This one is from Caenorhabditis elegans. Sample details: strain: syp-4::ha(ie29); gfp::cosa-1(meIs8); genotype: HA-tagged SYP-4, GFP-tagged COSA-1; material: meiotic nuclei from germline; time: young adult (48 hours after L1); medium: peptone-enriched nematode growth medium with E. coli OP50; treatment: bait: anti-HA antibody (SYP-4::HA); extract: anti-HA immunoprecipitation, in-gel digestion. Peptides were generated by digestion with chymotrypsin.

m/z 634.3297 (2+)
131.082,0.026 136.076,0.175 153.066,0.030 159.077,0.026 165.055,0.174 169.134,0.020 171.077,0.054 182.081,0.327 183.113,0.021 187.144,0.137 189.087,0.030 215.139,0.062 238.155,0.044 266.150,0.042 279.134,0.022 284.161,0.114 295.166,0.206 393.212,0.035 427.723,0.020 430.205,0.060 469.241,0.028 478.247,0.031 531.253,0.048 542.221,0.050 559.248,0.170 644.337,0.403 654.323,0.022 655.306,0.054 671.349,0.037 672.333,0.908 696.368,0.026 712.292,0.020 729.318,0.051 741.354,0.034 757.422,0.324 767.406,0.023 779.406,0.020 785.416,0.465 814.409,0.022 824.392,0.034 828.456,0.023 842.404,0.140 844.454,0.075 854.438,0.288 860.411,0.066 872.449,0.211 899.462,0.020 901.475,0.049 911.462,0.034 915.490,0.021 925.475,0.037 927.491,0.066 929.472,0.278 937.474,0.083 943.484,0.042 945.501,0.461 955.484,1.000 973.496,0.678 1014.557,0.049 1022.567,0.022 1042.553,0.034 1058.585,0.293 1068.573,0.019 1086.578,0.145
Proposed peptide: SADREIISTLY, firm
Mods: none
Monoisotopic mass: 1266.6456 Da
Error: -0.6 ppm
Matched intensity: 80%
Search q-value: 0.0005
Peptide ends: one end was not made by the enzyme
Stretches of unproven order: S1-A2, D3-R4
Fragment annotation: 131.082 = a2+ | 136.076 = Imm-Y | 159.077 = b2+ | 171.077 = int. ST-H2O | 182.081 = y1+ | 187.144 = int. TL-CO | 189.087 = int. ST | 215.139 = int. TL | 295.166 = y2+ | 393.212 = b7++ | 427.723 = b8-H2O++ | 430.205 = b4+ | 478.247 = b9-H2O++ | 531.253 = a5+ | 542.221 = b5-NH3+ | 559.248 = b5+ | 644.337 = a6+ | 654.323 = b6-H2O+ | 655.306 = b6-NH3+ | 672.333 = b6+ | 757.422 = a7+ | 767.406 = b7-H2O+ | 785.416 = b7+ | 844.454 = a8+ | 854.438 = b8-H2O+ | 872.449 = b8+ | 945.501 = a9+ | 955.484 = b9-H2O+ | 973.496 = b9+ | 1058.585 = a10+ | 1068.573 = b10-H2O+ | 1086.578 = b10+